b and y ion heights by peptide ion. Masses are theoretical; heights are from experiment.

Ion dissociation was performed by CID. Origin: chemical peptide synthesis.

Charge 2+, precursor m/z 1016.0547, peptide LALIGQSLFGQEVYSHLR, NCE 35
288.203 : 23 (y2+)
298.213 : 31 (b3+)
411.297 : 41 (b4+)
425.262 : 93 (y3+)
468.318 : 50 (b5+)
512.294 : 241 (y4+)
596.377 : 48 (b6+)
618.312 : 21 (y10++)
675.357 : 338 (y5+)
683.409 : 57 (b7+)
718.370 : 59 (y12++)
774.426 : 353 (y6+)
782.399 : 73 (y13++)
796.493 : 414 (b8+)
810.910 : 168 (y14++)
867.452 : 213 (y15++)
872.457 : 69 (b16++)
903.468 : 228 (y7+)
923.994 : 290 (y16++)
943.561 : 775 (b9+)
959.513 : 233 (y17++)
1000.583 : 37 (b10+)
1031.527 : 139 (y8+)
1088.548 : 999 (y9+)
1128.641 : 88 (b11+)
1235.617 : 693 (y10+)
1257.684 : 55 (b12+)
1348.701 : 251 (y11+)
1356.752 : 54 (b13+)
1435.733 : 293 (y12+)
1519.816 : 45 (b14+)
1563.791 : 43 (y13+)
1606.848 : 19 (b15+)
1620.813 : 296 (y14+)
1733.897 : 34 (y15+)
1743.906 : 29 (b16+)
1846.981 : 3 (y16+)
1856.990 : 105 (b17+)

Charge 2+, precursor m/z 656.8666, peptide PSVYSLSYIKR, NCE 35
185.092 : 12 (b2+)
284.160 : 159 (b3+)
303.214 : 71 (y2+)
390.242 : 12 (y6++)
416.298 : 105 (y3+)
433.758 : 23 (y7++)
447.224 : 89 (b4+)
515.290 : 123 (y8++)
534.256 : 66 (b5+)
564.824 : 513 (y9++)
569.811 : 20 (b10++)
579.361 : 251 (y4+)
608.340 : 497 (y10++)
666.393 : 598 (y5+)
734.372 : 30 (b7+)
779.477 : 397 (y6+)
866.509 : 982 (y7+)
897.435 : 27 (b8+)
1010.519 : 52 (b9+)
1029.573 : 999 (y8+)
1128.641 : 240 (y9+)
1138.614 : 75 (b10+)
1215.673 : 119 (y10+)

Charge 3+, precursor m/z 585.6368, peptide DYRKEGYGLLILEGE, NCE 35
205.082 : 141 (y2+)
218.103 : 1 (b3++)
279.098 : 2 (b2+)
282.150 : 1 (b4++)
334.124 : 81 (y3+)
346.672 : 1 (b5++)
375.182 : 1 (b6++)
435.199 : 9 (b3+)
447.209 : 199 (y4+)
456.714 : 13 (b7++)
485.225 : 4 (b8++)
541.767 : 52 (b9++)
560.293 : 39 (y5+)
563.294 : 9 (b4+)
598.309 : 61 (b10++)
654.851 : 446 (b11++)
660.856 : 1 (y12++)
673.377 : 16 (y6+)
692.336 : 5 (b5+)
711.393 : 491 (b12++)
738.906 : 1 (y13++)
775.914 : 999 (b13++)
786.461 : 1 (y7+)
804.425 : 759 (b14++)
843.482 : 3 (y8+)
912.421 : 3 (b7+)
969.442 : 2 (b8+)
1006.546 : 1 (y9+)
1063.567 : 1 (y10+)
1082.526 : 1 (b9+)
1195.611 : 1 (b10+)

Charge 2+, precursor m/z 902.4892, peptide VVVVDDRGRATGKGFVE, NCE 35
298.213 : 30 (b3+)
394.197 : 2 (y3+)
397.281 : 5 (b4+)
420.732 : 1 (b8++)
451.219 : 15 (y4+)
511.275 : 26 (y10++)
512.308 : 13 (b5+)
534.301 : 10 (b10++)
579.314 : 27 (y5+)
584.825 : 14 (b11++)
589.325 : 999 (y11++)
613.336 : 22 (b12++)
627.335 : 36 (b6+)
636.335 : 45 (y6+)
646.839 : 848 (y12++)
677.383 : 229 (b13++)
704.352 : 28 (y13++)
705.894 : 40 (b14++)
737.383 : 75 (y7+)
753.887 : 33 (y14++)
779.428 : 159 (b15++)
783.436 : 96 (b7+)
803.421 : 84 (y15++)
808.420 : 118 (y8+)
828.963 : 628 (b16++)
840.457 : 30 (b8+)
852.955 : 60 (y16++)
964.521 : 20 (y9+)
996.559 : 73 (b9+)
1021.543 : 135 (y10+)
1067.596 : 14 (b10+)
1168.643 : 5 (b11+)
1177.644 : 84 (y11+)
1225.665 : 30 (b12+)
1292.671 : 14 (y12+)
1353.760 : 3 (b13+)
1407.698 : 6 (y13+)
1506.766 : 2 (y14+)
1605.834 : 5 (y15+)

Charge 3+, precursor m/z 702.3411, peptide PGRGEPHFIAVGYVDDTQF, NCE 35
249.127 : 5 (b5++)
294.145 : 50 (y2+)
311.183 : 7 (b3+)
366.183 : 24 (b7++)
368.204 : 4 (b4+)
395.193 : 26 (y3+)
439.717 : 74 (b8++)
496.259 : 81 (b9++)
497.247 : 108 (b5+)
510.219 : 19 (y4+)
531.778 : 156 (b10++)
581.312 : 309 (b11++)
594.299 : 19 (b6+)
609.823 : 94 (b12++)
625.246 : 66 (y5+)
691.354 : 220 (b13++)
724.315 : 52 (y6+)
731.358 : 15 (b7+)
740.888 : 727 (b14++)
756.362 : 14 (y13++)
798.402 : 271 (b15++)
804.888 : 33 (y14++)
855.915 : 549 (b16++)
869.410 : 17 (y15++)
878.427 : 31 (b8+)
887.378 : 14 (y7+)
897.920 : 158 (y16++)
906.439 : 530 (b17++)
944.400 : 66 (y8+)
970.469 : 999 (b18++)
975.971 : 14 (y17++)
991.511 : 18 (b9+)
1004.482 : 7 (y18++)
1043.468 : 27 (y9+)
1062.548 : 9 (b10+)
1114.505 : 24 (y10+)
1161.616 : 5 (b11+)
1218.638 : 1 (b12+)
1227.589 : 3 (y11+)
1374.658 : 2 (y12+)
1381.701 : 1 (b13+)

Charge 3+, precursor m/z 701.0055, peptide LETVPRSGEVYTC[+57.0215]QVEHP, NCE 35
243.134 : 72 (b2+)
253.130 : 20 (y2+)
344.182 : 33 (b3+)
382.172 : 36 (y3+)
385.169 : 30 (y6++)
392.222 : 3 (b7++)
435.692 : 79 (y7++)
443.250 : 26 (b4+)
481.241 : 60 (y4+)
485.254 : 19 (b9++)
517.224 : 127 (y8++)
534.788 : 68 (b10++)
540.303 : 2 (b5+)
566.758 : 28 (y9++)
609.299 : 70 (y5+)
616.320 : 73 (b11++)
666.843 : 124 (b12++)
696.404 : 6 (b6+)
746.859 : 22 (b13++)
769.330 : 124 (y6+)
781.357 : 12 (y13++)
783.436 : 1 (b7+)
810.888 : 87 (b14++)
829.883 : 548 (y14++)
840.457 : 14 (b8+)
860.422 : 97 (b15++)
870.377 : 167 (y7+)
879.417 : 84 (y15++)
924.943 : 167 (b16++)
929.941 : 999 (y16++)
969.500 : 29 (b9+)
993.473 : 198 (b17++)
994.463 : 150 (y17++)
1033.441 : 67 (y8+)
1068.568 : 70 (b10+)
1132.509 : 12 (y9+)
1231.632 : 33 (b11+)
1261.552 : 2 (y10+)
1332.679 : 5 (b12+)
1492.710 : 2 (b13+)

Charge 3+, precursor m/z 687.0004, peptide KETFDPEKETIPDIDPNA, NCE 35
204.098 : 3 (y2+)
258.145 : 3 (b2+)
301.151 : 104 (y3+)
311.148 : 1 (b5++)
359.193 : 4 (b3+)
359.674 : 1 (b6++)
416.178 : 78 (y4+)
488.243 : 7 (b8++)
506.261 : 4 (b4+)
529.262 : 11 (y5+)
552.764 : 9 (b9++)
603.288 : 41 (b10++)
606.809 : 10 (y11++)
621.288 : 31 (b5+)
644.289 : 20 (y6+)
659.830 : 957 (b11++)
671.330 : 8 (y12++)
708.356 : 8 (b12++)
718.341 : 3 (b6+)
719.857 : 2 (y13++)
741.341 : 287 (y7+)
765.870 : 39 (b13++)
777.370 : 2 (y14++)
822.412 : 361 (b14++)
847.383 : 8 (b7+)
850.904 : 8 (y15++)
854.425 : 10 (y8+)
879.925 : 999 (b15++)
901.428 : 2 (y16++)
928.452 : 55 (b16++)
955.473 : 4 (y9+)
965.949 : 36 (y17++)
975.478 : 2 (b8+)
1084.516 : 5 (y10+)
1212.611 : 1 (y11+)
1318.652 : 9 (b11+)
1415.705 : 1 (b12+)

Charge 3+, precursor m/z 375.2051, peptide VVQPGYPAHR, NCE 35
175.119 : 114 (y1+)
192.111 : 3 (y3++)
199.144 : 366 (b2+)
240.638 : 236 (y4++)
312.178 : 31 (y2+)
322.169 : 30 (y5++)
327.203 : 264 (b3+)
350.680 : 69 (y6++)
383.215 : 21 (y3+)
399.206 : 999 (y7++)
424.255 : 70 (b4+)
463.236 : 974 (y8++)
475.248 : 38 (b9++)
480.268 : 199 (y4+)
481.277 : 123 (b5+)
512.770 : 192 (y9++)
643.331 : 7 (y5+)
644.340 : 44 (b6+)
700.353 : 12 (y6+)
797.405 : 14 (y7+)
812.430 : 1 (b8+)

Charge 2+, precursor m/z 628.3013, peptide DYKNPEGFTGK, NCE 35
204.134 : 13 (y2+)
279.098 : 17 (b2+)
305.182 : 42 (y3+)
368.187 : 4 (y7++)
374.169 : 1 (b6++)
407.193 : 83 (b3+)
425.209 : 4 (y8++)
452.250 : 21 (y4+)
476.214 : 4 (b8++)
489.256 : 373 (y9++)
509.272 : 108 (y5+)
521.235 : 283 (b4+)
526.738 : 1 (b9++)
570.788 : 999 (y10++)
618.288 : 9 (b5+)
638.314 : 17 (y6+)
735.367 : 860 (y7+)
747.331 : 33 (b6+)
804.352 : 8 (b7+)
849.410 : 716 (y8+)
951.421 : 33 (b8+)
977.505 : 74 (y9+)
1052.468 : 24 (b9+)
1109.490 : 12 (b10+)
1140.568 : 1 (y10+)

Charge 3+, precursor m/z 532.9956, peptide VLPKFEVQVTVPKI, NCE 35
213.160 : 102 (b2+)
260.197 : 3 (y2+)
279.186 : 6 (y5++)
293.192 : 1 (b5++)
310.213 : 4 (b3+)
328.721 : 26 (y6++)
357.250 : 60 (y3+)
392.750 : 30 (y7++)
407.247 : 8 (b7++)
438.307 : 11 (b4+)
442.284 : 9 (y8++)
456.318 : 54 (y4+)
471.276 : 74 (b8++)
506.806 : 13 (y9++)
520.811 : 71 (b9++)
557.366 : 132 (y5+)
571.334 : 55 (b10++)
580.340 : 1 (y10++)
585.376 : 5 (b5+)
620.869 : 18 (b11++)
644.387 : 10 (y11++)
656.434 : 65 (y6+)
669.395 : 3 (b12++)
692.914 : 999 (y12++)
714.419 : 8 (b6+)
733.443 : 16 (b13++)
749.456 : 5 (y13++)
784.493 : 8 (y7+)
813.487 : 23 (b7+)
883.561 : 1 (y8+)
941.545 : 28 (b8+)
1040.614 : 2 (b9+)
1141.662 : 1 (b10+)
1159.672 : 1 (y10+)
1240.730 : 2 (b11+)

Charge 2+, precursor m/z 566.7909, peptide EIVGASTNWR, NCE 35
175.119 : 27 (y1+)
243.134 : 156 (b2+)
332.164 : 5 (y5++)
342.202 : 93 (b3+)
361.198 : 134 (y2+)
367.683 : 15 (y6++)
396.193 : 46 (y7++)
399.224 : 27 (b4+)
445.728 : 911 (y8++)
470.261 : 144 (b5+)
475.241 : 166 (y3+)
502.270 : 18 (y9++)
557.293 : 340 (b6+)
576.289 : 290 (y4+)
658.341 : 22 (b7+)
663.321 : 999 (y5+)
734.358 : 207 (y6+)
772.384 : 29 (b8+)
791.379 : 879 (y7+)
890.448 : 463 (y8+)
958.463 : 21 (b9+)
1003.532 : 6 (y9+)

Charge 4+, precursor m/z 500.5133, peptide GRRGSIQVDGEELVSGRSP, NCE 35
172.100 : 1 (b5+++)
180.106 : 1 (y3++)
203.103 : 6 (y2+)
209.794 : 1 (b6+++)
214.130 : 1 (b2+)
252.132 : 41 (y5++)
252.481 : 41 (b7+++)
257.646 : 1 (b5++)
285.503 : 2 (b8+++)
301.666 : 114 (y6++)
314.188 : 1 (b6++)
323.846 : 3 (b9+++)
358.208 : 14 (y7++)
359.204 : 9 (y3+)
370.231 : 5 (b3+)
378.217 : 2 (b7++)
385.867 : 3 (b11+++)
416.225 : 222 (y4+)
422.730 : 6 (y8++)
427.252 : 3 (b4+)
427.751 : 3 (b8++)
428.881 : 33 (b12+++)
466.576 : 230 (b13+++)
485.265 : 51 (b9++)
487.251 : 7 (y9++)
503.257 : 1 (y5+)
513.776 : 21 (b10++)
514.284 : 3 (b5+)
528.609 : 516 (b15+++)
547.617 : 3 (b16+++)
578.297 : 18 (b11++)
595.974 : 7 (y17+++)
599.650 : 24 (b17+++)
602.326 : 79 (y6+)
622.810 : 9 (y12++)
627.369 : 1 (b6+)
642.818 : 514 (b12++)
686.839 : 2 (y13++)
699.360 : 999 (b13++)
715.410 : 5 (y7+)
743.381 : 6 (y14++)
748.894 : 117 (b14++)
755.427 : 1 (b7+)
786.897 : 1 (y15++)
815.408 : 1 (y16++)
971.509 : 1 (y18++)

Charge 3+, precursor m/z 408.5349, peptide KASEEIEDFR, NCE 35
144.089 : 5 (b3++)
175.119 : 165 (y1+)
200.139 : 51 (b2+)
208.611 : 6 (b4++)
219.111 : 47 (y3++)
273.132 : 58 (b5++)
283.632 : 295 (y4++)
287.171 : 32 (b3+)
322.187 : 122 (y2+)
329.674 : 500 (b6++)
340.174 : 210 (y5++)
394.195 : 526 (b7++)
416.214 : 56 (b4+)
437.214 : 481 (y3+)
451.709 : 50 (b8++)
469.217 : 381 (y7++)
512.733 : 112 (y8++)
525.243 : 23 (b9++)
545.257 : 873 (b5+)
548.251 : 116 (y9++)
566.257 : 999 (y4+)
658.341 : 298 (b6+)
679.341 : 54 (y5+)
787.383 : 14 (b7+)
808.384 : 2 (y6+)
902.410 : 2 (b8+)

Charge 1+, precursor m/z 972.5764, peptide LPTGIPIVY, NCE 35
312.192 : 6 (b3+)
369.213 : 236 (b4+)
394.234 : 4 (y3+)
482.297 : 698 (b5+)
491.286 : 860 (y4+)
579.350 : 140 (b6+)
604.370 : 24 (y5+)
661.392 : 16 (y6+)
692.434 : 387 (b7+)
762.440 : 22 (y7+)
791.503 : 999 (b8+)
859.492 : 61 (y8+)